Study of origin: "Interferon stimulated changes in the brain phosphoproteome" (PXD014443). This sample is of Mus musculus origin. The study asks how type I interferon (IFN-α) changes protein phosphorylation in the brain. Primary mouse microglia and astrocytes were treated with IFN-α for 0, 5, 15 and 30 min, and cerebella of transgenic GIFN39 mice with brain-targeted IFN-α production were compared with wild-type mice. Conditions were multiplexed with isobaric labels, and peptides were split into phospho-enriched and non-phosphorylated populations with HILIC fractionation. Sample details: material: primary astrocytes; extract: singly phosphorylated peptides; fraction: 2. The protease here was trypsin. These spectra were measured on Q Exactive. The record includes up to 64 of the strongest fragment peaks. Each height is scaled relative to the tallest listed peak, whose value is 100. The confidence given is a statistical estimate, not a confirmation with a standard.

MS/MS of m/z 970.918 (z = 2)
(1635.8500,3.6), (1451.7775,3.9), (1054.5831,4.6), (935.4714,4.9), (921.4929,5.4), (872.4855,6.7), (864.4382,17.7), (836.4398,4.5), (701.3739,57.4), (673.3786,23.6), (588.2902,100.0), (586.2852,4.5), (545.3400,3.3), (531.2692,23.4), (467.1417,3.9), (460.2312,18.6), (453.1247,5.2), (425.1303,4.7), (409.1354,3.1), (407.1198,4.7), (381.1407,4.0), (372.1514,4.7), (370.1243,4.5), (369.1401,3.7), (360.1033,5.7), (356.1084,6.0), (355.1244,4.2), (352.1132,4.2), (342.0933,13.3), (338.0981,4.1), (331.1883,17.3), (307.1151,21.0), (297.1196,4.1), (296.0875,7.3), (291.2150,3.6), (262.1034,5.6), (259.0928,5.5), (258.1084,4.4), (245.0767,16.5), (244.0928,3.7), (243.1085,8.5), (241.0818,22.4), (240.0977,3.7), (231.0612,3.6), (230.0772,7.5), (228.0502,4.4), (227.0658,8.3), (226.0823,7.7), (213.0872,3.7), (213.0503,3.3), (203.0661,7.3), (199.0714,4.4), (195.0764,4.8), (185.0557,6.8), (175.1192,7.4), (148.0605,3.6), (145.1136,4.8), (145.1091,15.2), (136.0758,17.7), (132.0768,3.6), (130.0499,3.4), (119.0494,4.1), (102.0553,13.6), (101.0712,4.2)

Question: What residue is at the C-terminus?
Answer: Glutamate (E)

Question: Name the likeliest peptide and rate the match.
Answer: [+144.1021]-WEAGIYANQEEEDNE [firm]

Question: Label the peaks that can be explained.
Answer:
- 148.0605: y1 +E
- 262.1034: y2 +N
- 331.1883: b1 +[+144.1021]-W
- 460.2312: b2 +E
- 531.2692: b3 +A
- 588.2902: b4 +G
- 701.3739: b5 +I
- 864.4382: b6 +Y
- 935.4714: b7 +A
- 130.0499: y1-H2O
- 244.0928: y2-H2O
- 245.0767: y2-NH3
- 360.1033: y3-NH3
- 673.3786: a5
- 836.4398: a6
- 230.0772: int(DN)
- 240.0977: int(QE-H2O)
- 241.0818: int(EE-H2O)
- 243.1085: int(NQ)
- 258.1084: int(QE)
- 259.0928: int(EE)
- 372.1514: int(NQE)
- 101.0712: imm Q
- 102.0553: imm E
- 136.0758: imm Y
- 145.1091: cleaved tag